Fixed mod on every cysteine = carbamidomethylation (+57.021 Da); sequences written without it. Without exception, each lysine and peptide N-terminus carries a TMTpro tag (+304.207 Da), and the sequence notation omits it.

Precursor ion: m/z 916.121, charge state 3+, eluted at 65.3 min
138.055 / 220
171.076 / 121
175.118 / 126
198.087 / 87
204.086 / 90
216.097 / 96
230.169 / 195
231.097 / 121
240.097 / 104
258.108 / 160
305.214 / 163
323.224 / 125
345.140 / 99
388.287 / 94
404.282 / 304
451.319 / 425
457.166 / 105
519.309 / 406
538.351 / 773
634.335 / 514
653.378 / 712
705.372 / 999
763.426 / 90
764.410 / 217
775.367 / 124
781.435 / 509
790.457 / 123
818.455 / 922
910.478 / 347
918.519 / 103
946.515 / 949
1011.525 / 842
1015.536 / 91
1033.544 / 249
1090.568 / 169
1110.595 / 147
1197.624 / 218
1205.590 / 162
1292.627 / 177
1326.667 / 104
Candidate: VDN(+0.98)ALQSGN(+0.98)SQESVTEQDSK
How sure: 0.99
PTMs: deamidation on N3 and deamidation on N9; Calculated mass: 2745.3438 Da; Bonds covered: 19 of 19; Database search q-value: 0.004; Measured neutral mass: 2745.341 Da; Order taken from the database: none
Fragment matches:
mz,ion
705.372,b4
946.515,b6
818.455,b5
1011.525,y6
538.351,y2
653.378,y3
634.335,b3
781.435,y4
451.319,y1
519.309,b2
910.478,y5
404.282,b1
1033.544,b7
1197.624,y8
764.410,y4-NH3
1292.627,b10
1090.568,b8
305.214,intact tag
1205.590,b9
258.108,internal QE
1110.595,y7
790.457,a5
231.097,internal TE
240.097,internal QE-H2O
1326.667,y9
918.519,a6
345.140,internal SQE
216.097,internal QS
1015.536,b7-H2O
763.426,y4-H2O
198.087,internal QS-H2O

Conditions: Source species: Homo sapiens. Proteolysis was carried out with trypsin. The peptide ions were fragmented by HCD; the mass spectrometer was Orbitrap Exploris 480.